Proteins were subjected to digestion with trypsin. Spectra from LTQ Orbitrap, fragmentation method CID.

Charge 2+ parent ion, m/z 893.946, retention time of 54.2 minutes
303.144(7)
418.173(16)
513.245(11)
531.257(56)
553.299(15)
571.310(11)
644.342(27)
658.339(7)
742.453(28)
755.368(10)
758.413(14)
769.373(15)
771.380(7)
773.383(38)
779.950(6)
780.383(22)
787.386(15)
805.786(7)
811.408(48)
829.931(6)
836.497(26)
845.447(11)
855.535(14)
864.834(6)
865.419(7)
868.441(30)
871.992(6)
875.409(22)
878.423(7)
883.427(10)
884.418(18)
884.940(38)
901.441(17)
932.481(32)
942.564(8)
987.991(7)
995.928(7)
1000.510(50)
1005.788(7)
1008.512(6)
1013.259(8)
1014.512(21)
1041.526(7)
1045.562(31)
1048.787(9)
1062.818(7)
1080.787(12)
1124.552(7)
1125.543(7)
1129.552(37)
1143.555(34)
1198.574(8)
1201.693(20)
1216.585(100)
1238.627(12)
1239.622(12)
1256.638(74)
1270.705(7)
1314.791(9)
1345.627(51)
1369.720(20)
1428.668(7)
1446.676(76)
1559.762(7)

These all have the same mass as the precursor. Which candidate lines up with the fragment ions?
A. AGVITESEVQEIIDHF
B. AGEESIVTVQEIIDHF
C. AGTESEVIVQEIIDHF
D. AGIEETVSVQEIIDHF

(A)

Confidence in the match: 0.99
Ion assignments: 303.144: y2, 418.173: y3, 513.245: y4-H2O, 531.257: y4, 553.299: b6-H2O, 571.310: b6, 644.342: y5, 658.339: b7, 755.368: y6-H2O, 769.373: b8-H2O, 771.380: y13-H2O^2, 773.383: y6, 780.383: y13^2, 787.386: b8, 811.408: b15^2, 868.441: b9-H2O, 883.427: y7-H2O, 884.418: y7-NH3, 884.940: prec-H2O^2, 901.441: y7, 1000.510: y8, 1014.512: b10, 1125.543: b11-H2O, 1129.552: y9, 1143.555: b11, 1198.574: y10-H2O, 1216.585: y10, 1238.627: b12-H2O, 1239.622: b12-NH3, 1256.638: b12, 1345.627: y11, 1369.720: b13, 1428.668: y12-H2O, 1446.676: y12, 1559.762: y13